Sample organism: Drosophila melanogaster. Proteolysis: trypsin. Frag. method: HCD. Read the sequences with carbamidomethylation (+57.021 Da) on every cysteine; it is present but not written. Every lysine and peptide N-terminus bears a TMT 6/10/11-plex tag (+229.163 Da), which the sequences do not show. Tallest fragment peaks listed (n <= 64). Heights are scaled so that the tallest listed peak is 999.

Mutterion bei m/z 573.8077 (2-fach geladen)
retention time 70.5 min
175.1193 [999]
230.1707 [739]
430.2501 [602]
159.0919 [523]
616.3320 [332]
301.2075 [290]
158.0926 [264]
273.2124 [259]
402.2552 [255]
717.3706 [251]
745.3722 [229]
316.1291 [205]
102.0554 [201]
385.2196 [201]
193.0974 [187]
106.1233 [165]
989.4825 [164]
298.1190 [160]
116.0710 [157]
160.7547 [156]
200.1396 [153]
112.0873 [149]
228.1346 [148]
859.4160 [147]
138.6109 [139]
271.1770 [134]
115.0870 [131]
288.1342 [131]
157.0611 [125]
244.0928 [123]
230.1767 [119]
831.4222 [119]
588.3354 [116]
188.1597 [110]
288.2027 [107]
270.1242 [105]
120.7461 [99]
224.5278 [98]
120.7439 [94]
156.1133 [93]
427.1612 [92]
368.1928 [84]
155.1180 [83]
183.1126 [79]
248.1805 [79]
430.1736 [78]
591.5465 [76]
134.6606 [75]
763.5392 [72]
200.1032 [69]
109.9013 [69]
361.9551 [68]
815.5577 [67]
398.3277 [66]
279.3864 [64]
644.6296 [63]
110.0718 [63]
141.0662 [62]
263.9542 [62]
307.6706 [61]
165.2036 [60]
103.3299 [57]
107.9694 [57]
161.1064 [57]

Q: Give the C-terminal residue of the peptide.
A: Arginine (R).

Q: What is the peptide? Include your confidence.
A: AEWENLR - 98%

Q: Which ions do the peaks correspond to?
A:
102.0554  imm E
112.0873  imm R-NH3
158.0926  y1-NH3
159.0919  imm W
175.1193  y1
200.1396  internal NL-CO
228.1346  internal NL
230.1707  intact tag
244.0928  internal EN
271.1770  y2-NH3
273.2124  a1
288.1342  internal EW-CO
288.2027  y2
298.1190  internal EW-H2O
301.2075  b1
316.1291  internal EW
385.2196  y3-NH3
402.2552  a2
430.1736  internal WEN
430.2501  b2
588.3354  a3
616.3320  b3
717.3706  y5
745.3722  b4
831.4222  a5
859.4160  b5

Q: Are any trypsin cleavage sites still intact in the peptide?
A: Missed cleavages: none.